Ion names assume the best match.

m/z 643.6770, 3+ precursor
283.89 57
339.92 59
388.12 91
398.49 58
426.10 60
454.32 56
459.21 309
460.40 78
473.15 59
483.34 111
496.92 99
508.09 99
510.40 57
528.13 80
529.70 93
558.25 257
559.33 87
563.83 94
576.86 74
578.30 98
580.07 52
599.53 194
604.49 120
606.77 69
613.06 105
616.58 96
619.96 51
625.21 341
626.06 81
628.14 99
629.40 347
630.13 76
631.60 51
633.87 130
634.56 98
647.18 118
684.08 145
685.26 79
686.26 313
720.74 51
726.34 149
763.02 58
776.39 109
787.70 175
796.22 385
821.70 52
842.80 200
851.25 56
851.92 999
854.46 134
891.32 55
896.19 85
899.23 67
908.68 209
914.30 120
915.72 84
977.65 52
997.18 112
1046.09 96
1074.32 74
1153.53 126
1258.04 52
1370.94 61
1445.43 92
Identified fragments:
459.21,y5
558.25,y6 +V
629.40,y7 +A
776.39,y8 +F
891.32,y9 +D
787.70,y15++
851.92,y16++ +E
908.68,y17++ +L
854.46,b7
1153.53,b10 +PSD
686.26,b12++ +FA
529.70,y11-NH3++ or y11-H2O++
460.40,y5 isotope
559.33,y6 isotope
Matches: {"ILETFHLPSDFAVPAGSK": 0.99}
Formula: C90H137N21O26
Calculated mass: 1928.0044 Da
Share of listed intensity explained: 40%
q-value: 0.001
From protein: 23S rRNA (Cytosine1962-C5)-methyltransferase (C8U37_106115, A0A2T5IMC5)
Residues: 362-379
Species: Trichococcus patagoniensis
Neutral mass: 1928.009 Da
Residues whose order the peaks leave open: T4-L7, P8-S9, P14-K18

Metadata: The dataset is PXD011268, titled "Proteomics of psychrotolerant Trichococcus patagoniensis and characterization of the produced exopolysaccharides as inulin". The specimen is from Trichococcus patagoniensis. Sample details: strain: DSM 18806T; material: cells; treatment: growth at 0 °C; extract: French press lysate, in-gel tryptic digest; fraction: gel slice c. The sample was digested using trypsin. The instrument in this experiment was LTQ Orbitrap; ions were fragmented by CID. Fragment masses are of low resolution, good to about 0.5 m/z.